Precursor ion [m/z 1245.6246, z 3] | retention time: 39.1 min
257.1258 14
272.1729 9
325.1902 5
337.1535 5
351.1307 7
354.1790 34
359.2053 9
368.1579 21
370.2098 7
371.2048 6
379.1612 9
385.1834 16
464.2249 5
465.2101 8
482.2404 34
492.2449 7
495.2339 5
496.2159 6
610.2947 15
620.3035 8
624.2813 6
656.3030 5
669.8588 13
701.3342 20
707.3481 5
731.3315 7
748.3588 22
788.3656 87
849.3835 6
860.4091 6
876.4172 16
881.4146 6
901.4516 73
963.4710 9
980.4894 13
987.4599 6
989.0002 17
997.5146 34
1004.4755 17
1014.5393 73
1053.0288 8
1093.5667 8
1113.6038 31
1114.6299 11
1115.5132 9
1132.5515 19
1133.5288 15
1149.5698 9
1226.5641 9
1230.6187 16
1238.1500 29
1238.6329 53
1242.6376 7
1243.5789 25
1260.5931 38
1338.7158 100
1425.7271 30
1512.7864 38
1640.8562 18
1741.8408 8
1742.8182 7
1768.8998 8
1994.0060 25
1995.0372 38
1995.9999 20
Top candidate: YSQLQQQQQQPQQQPQQQSSPQVIISNNNSPR
Probability: 99%
Close rivals: none close
Monoisotopic mass: 3733.8157 Da
Explained intensity: 72%
Stretches of unproven order: Y1-Q3, P11-Q14, P15-Q16, P21-Q22, P31-R32
Fragment annotation: 257.1258 (internal QQ) | 272.1729 (y2) | 325.1902 (internal PQV) | 354.1790 (internal QQP) | 359.2053 (y3) | 370.2098 (internal QLQ) | 379.1612 (b3) | 385.1834 (internal QQQ) | 482.2404 (internal QQQP) | 492.2449 (b4) | 620.3035 (b5) | 656.3030 (internal PQQQSS) | 669.8588 (y12++) | 701.3342 (y6) | 707.3481 (internal PQQQPQ) | 731.3315 (b6-NH3) | 748.3588 (b6) | 788.3656 (y7) | 876.4172 (b7) | 901.4516 (y8) | 987.4599 (b8-NH3) | 989.0002 (y18-NH3++) | 997.5146 (y18++) | 1004.4755 (b8) | 1014.5393 (y9) | 1053.0288 (y19-NH3++) | 1113.6038 (y10) | 1115.5132 (b9-NH3) | 1132.5515 (b9) | 1243.5789 (b10-NH3) | 1260.5931 (b10) | 1338.7158 (y12) | 1425.7271 (y13) | 1512.7864 (y14) | 1640.8562 (y15) | 1741.8408 (b14) | 1768.8998 (y16) | 1994.0060 (y18)

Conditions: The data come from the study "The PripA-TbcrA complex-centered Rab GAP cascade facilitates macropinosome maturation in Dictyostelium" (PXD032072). The sample under study is from Dictyostelium discoideum. Anti-GFP immunoprecipitation from cell lysates, SDS-PAGE, lane cut into three slices, in-gel trypsin digestion; Easy-nLC1000 C18 120 min gradient, Q Exactive top-15 DDA HCD. Digested with trypsin. MS instrument: Q Exactive | fragmentation: HCD.